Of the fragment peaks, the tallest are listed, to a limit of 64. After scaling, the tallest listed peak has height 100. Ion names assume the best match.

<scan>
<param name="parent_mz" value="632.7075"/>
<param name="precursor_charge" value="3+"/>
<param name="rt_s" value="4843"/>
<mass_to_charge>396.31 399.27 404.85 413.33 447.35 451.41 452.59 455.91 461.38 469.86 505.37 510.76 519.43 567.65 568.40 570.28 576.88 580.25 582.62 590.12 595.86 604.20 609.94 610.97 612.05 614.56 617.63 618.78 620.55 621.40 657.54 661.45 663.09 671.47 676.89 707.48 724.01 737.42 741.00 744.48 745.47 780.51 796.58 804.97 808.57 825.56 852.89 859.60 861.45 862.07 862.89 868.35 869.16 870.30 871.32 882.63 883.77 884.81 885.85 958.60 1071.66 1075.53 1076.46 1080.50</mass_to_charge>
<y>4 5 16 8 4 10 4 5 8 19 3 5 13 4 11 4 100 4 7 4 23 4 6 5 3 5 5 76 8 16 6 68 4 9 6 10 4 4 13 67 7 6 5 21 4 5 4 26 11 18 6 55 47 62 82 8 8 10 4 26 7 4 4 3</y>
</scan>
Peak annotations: 657.54 y5+ | 744.48 y6+ | 859.60 y7+ | 958.60 y8+ | 1071.66 y9+ | 461.38 b1+ | 825.56 b4+ | 413.33 b4++ | 469.86 b5++ | 519.43 b6++ | 576.88 b7++ | 620.55 b8++ | 741.00 b10++ | 804.97 b11++ | 861.45 b12++ | 595.86 y10-H2O++ | 671.47 b3-NH3+ | 808.57 b4-NH3+ | 745.47 y6+ isotope
First choice: [+304.2071]-RLNHLVDSLQQLR
Conf.: 99%
PTMs: a TMTpro tag on the N-terminus
Precursor mass error: -1.0 ppm
Intensity explained: 38%
Source protein: Nuclear pore complex protein Nup214 (NUP214, P35658)
Residues: 874-886
Organism: Homo sapiens
Observed mass: 1895.101 Da
Order not fixed by the main ion series: L2-H4, L9-Q10

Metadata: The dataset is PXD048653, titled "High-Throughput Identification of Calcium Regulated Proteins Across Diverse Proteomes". Sampled organism(s): Homo sapiens. The sample: strain: HEK293T; material: cell lysate, soluble fraction after heating; treatment: thermal gradient 42-62 °C (PISA); fraction: 2. The proteins had been digested by trypsin. Run on Orbitrap Eclipse, fragmented with CID. MS2 resolution: low (0.5 m/z tolerance).